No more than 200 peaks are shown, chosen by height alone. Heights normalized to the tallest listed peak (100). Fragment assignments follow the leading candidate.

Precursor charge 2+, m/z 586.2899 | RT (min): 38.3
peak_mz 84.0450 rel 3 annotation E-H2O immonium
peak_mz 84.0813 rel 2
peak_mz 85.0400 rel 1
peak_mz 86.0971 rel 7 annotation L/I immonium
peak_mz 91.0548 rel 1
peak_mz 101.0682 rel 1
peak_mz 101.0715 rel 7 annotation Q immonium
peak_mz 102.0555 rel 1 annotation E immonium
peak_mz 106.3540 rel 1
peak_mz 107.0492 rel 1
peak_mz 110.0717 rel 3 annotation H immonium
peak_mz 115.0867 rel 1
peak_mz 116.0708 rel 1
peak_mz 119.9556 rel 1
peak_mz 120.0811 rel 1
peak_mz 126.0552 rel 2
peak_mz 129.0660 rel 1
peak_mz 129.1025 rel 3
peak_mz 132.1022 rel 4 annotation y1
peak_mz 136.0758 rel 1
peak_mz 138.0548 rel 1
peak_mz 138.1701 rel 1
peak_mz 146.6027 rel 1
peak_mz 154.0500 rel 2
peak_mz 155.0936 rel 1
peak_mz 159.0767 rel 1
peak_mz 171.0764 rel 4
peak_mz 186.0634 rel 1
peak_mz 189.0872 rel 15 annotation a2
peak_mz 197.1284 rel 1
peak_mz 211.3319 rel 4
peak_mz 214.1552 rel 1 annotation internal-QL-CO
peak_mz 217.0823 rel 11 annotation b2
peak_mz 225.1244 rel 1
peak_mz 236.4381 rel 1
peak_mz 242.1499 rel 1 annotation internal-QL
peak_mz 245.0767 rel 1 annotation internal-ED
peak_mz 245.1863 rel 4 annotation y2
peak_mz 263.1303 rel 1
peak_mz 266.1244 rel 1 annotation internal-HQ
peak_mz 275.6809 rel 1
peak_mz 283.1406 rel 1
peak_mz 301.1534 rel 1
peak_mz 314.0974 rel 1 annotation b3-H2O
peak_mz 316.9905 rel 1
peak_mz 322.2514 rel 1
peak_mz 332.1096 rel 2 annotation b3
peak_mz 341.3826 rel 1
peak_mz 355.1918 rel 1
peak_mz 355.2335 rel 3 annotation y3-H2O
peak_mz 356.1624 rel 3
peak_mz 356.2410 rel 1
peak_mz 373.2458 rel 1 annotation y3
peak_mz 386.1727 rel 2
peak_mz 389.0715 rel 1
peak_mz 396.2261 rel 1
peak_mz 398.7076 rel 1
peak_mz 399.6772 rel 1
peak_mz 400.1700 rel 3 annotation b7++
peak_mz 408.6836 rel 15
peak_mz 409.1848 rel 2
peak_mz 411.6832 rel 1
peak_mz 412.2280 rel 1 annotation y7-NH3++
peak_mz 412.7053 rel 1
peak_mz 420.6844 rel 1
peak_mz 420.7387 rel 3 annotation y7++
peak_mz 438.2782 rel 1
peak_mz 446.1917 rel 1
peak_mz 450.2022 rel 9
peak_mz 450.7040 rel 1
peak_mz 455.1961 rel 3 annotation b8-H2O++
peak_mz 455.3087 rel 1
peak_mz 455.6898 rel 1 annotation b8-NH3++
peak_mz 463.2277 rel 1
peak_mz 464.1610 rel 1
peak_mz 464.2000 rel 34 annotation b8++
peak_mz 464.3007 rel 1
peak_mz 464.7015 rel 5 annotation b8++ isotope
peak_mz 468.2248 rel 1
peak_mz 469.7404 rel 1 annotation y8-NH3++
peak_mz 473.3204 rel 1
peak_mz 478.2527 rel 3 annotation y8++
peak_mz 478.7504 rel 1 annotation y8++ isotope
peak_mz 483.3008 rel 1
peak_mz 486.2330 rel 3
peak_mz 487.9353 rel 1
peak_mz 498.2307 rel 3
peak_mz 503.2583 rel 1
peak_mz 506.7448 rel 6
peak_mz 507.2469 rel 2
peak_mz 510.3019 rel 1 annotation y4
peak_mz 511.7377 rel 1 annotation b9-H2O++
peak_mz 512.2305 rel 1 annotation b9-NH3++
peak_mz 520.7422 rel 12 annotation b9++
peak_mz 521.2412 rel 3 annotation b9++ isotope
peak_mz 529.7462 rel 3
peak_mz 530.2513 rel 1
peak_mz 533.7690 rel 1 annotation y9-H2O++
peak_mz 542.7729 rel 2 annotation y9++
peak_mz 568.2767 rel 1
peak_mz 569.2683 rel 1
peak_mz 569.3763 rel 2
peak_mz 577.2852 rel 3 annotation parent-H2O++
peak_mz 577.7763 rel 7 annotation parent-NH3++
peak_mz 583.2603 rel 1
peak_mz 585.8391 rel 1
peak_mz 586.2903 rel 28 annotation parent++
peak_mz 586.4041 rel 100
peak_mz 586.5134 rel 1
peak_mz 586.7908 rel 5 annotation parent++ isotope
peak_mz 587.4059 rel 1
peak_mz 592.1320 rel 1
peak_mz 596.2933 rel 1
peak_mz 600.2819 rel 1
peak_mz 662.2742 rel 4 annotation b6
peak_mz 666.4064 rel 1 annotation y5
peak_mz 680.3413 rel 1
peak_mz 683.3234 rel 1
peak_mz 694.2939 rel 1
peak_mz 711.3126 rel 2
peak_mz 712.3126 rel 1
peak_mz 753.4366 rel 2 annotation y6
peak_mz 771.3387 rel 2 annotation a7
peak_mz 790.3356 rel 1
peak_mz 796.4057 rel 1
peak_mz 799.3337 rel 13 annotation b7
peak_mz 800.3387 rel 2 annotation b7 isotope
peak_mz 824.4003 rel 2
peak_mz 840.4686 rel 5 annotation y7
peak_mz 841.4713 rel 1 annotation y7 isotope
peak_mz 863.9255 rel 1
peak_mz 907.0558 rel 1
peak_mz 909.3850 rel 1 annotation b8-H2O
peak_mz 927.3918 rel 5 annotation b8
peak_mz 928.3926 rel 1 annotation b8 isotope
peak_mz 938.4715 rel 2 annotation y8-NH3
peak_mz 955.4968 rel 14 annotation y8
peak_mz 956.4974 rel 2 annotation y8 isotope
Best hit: SEDSSRHQLL, probability 0.99
Modifications: none
Molecular formula: C47H78N16O19
Calculated mass: 1170.5629 Da
Mass error: +2.0 ppm
Share of listed intensity explained: 53%
Source protein: Protein Mis18-alpha (MIS18A, Q9NYP9)
Organism: Homo sapiens
Neutral mass: 1170.565 Da

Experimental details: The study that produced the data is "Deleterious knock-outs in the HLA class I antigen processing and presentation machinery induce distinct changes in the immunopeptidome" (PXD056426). Source organism: Homo sapiens. Experimental condition: strain: HAP1; material: cultured cells; extract: HLA class I immunopeptides (W6/32 immunoprecipitation). The analysis was done without digesting the sample with a protease. MS2 spectra: HCD, acquired on Q Exactive HF.